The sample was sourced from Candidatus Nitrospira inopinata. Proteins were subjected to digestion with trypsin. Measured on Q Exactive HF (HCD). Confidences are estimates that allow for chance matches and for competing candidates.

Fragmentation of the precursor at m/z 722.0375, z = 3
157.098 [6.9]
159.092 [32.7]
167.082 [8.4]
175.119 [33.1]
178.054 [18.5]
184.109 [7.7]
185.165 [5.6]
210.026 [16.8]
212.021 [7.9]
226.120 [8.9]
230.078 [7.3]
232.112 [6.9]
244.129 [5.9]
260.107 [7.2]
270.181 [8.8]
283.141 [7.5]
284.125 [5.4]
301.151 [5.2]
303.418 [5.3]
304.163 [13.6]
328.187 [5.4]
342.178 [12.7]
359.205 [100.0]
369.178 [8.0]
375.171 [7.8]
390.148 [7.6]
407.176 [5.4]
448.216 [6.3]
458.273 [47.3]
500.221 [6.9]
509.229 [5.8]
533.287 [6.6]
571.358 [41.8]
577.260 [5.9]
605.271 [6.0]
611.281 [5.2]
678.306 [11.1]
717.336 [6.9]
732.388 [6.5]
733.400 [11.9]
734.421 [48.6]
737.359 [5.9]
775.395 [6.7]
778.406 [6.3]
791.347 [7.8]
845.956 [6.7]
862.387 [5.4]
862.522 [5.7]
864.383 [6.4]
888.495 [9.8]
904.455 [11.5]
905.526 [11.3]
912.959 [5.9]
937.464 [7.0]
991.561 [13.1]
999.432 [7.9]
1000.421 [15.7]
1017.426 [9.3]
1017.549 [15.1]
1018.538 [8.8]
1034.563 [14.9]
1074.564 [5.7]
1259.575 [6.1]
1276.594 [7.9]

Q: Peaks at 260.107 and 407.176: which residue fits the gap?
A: With a residue mass of 147.068, phenylalanine (F) matches the gap of 147.069.

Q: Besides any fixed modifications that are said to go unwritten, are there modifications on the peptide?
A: Yes; carbamylation on K13.

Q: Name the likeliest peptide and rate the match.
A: QMFGPGVDNAIEK(carb)YLVPSR (confidence 90%)

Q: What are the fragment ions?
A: y1+ (175.119), y3+ (359.205), y4+ (458.273), y5+ (571.358), y6+ (734.421), y7+ (905.526), y8+ (1034.563), b2+ (260.107), b3+ (407.176), b7+ (717.336), b12+ (1259.575), y3-NH3+ (342.178), y7-NH3+ (888.495), b3-NH3+ (390.148), b10-H2O+ (999.432), b10-NH3+ (1000.421), a2+ (232.112), internal GV (157.098), internal DN (230.078), internal EK(carb)-H2O (283.141), internal EK(carb) (301.151), internal PGVD (369.178)

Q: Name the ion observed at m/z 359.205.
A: mz=359.205; ion=y3+; description=the last 3 residues (PSR), charge 1+

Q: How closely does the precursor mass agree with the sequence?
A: The m/z should be 722.0334 in theory, so the error is +5.7 ppm.

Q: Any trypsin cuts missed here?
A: No.

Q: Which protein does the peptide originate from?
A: Nitrate oxidoreductase, beta subunit (nxrB, A0A0S4KR75), residues 337 to 355.